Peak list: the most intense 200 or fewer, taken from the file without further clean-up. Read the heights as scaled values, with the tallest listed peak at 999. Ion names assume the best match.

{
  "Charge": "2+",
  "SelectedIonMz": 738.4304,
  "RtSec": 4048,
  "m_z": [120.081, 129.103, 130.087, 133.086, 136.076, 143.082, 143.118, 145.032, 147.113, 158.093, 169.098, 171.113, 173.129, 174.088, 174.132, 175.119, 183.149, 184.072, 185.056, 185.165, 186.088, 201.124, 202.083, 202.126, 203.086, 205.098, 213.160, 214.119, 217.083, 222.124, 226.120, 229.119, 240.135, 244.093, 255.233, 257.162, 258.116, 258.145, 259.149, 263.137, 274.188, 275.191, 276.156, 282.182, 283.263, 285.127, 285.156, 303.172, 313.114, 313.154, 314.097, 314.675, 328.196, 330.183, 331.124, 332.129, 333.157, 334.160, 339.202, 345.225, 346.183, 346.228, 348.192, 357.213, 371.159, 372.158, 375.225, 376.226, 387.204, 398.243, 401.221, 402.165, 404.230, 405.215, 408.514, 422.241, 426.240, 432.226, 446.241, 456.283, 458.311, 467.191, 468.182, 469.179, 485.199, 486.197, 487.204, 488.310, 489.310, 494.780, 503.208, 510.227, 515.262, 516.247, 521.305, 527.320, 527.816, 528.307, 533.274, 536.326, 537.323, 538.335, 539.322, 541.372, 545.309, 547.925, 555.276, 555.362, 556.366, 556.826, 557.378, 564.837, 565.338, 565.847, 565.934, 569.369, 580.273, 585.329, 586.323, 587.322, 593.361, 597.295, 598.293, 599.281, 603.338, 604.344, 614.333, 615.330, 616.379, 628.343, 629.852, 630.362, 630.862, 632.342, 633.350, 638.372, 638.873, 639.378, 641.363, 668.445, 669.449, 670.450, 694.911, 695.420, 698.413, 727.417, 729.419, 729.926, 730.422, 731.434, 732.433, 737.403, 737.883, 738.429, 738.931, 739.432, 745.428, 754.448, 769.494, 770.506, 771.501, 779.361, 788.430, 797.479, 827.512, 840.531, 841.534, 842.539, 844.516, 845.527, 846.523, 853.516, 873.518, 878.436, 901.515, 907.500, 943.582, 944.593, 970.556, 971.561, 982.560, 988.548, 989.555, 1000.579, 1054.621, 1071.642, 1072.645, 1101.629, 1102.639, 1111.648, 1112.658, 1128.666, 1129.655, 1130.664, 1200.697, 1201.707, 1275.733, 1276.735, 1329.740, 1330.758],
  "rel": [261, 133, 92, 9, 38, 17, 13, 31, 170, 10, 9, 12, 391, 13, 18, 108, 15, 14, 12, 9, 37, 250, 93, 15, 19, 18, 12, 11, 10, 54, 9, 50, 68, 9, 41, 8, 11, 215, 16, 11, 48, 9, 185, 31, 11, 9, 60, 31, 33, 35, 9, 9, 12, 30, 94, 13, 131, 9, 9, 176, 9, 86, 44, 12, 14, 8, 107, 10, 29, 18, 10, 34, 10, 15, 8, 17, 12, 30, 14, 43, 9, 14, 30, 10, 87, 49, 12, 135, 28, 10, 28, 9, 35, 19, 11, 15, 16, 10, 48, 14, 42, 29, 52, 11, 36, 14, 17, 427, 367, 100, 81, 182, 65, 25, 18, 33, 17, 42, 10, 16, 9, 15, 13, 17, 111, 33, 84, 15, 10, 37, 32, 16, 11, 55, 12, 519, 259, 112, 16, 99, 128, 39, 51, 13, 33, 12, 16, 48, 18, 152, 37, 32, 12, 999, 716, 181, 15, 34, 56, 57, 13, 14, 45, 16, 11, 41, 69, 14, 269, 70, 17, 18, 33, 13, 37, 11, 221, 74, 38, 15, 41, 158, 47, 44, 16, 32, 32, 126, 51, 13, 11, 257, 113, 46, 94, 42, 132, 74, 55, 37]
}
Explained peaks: y1 147.113, y2 276.156, y3 375.225, y4 488.310, y5 603.338, y6 731.434, y7 844.516, y8 943.582, y9 1071.642, y9++ 536.326, y10 1128.666, y10++ 564.837, y11 1275.733, y11++ 638.372, y12++ 694.911, b2 201.124, b3 348.192, b4 405.215, b5 533.274, b6 632.342, b7 745.428, b8 873.518, b9 988.548, b9++ 494.780, b10 1101.629, b11 1200.697, b12 1329.740, y1-H2O 129.103, y1-NH3 130.087, y2-H2O 258.145, y3-H2O 357.213, y5-H2O 585.329, y9-NH3 1054.621, y9-H2O++ 527.320, y9-NH3++ 527.816, y10-NH3 1111.648, y11-NH3++ 629.852, b3-H2O 330.183, b4-H2O 387.204, b5-H2O 515.262, b5-NH3 516.247, b6-H2O 614.333, b7-H2O 727.417, a2 173.129, a6 604.344, a8 845.527, prec-H2O++ 729.419, prec++ 738.429, internal GQ-CO 158.093, internal VL-CO 185.165, internal GQ 186.088, internal FG 205.098, internal VL 213.160, internal DI 229.119, internal GQV 285.156, internal FGQ 333.157, internal GQVL 398.243, internal FGQV 432.226, internal LFGQ 446.241, internal VLKD 456.283, immonium F 120.081, a2 iso1 174.132, b2 iso1 202.126, y2-H2O iso1 259.149, internal FGQ iso1 334.160, y3 iso1 376.226, y4 iso1 489.310, y10++ iso1 565.338, b6 iso1 633.350, y11++ iso1 638.873, y11++ iso2 639.378, y6 iso1 732.433, prec++ iso1 738.931, prec++ iso2 739.432, a8 iso1 846.523, y8 iso1 944.593, b9 iso1 989.555, y9 iso1 1072.645, b10 iso1 1102.639, y10-NH3 iso1 1112.658, b11 iso1 1201.707, y11 iso1 1276.735
First choice: SLFGQVLKDIVEK [99%]
Modifications: none
Molecular formula: C68H114N16O20
Calculated monoisotopic mass: 1474.8395 Da
Precursor mass error: +4.5 ppm
Intensity explained: 66%
Source protein: Cobalamin binding intrinsic factor (CBLIF, P27352)
Protein's organism: Homo sapiens
Precursor neutral mass: 1474.846 Da

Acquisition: The sample was taken from Homo sapiens. Digestion: trypsin. The peptide ions were fragmented by HCD.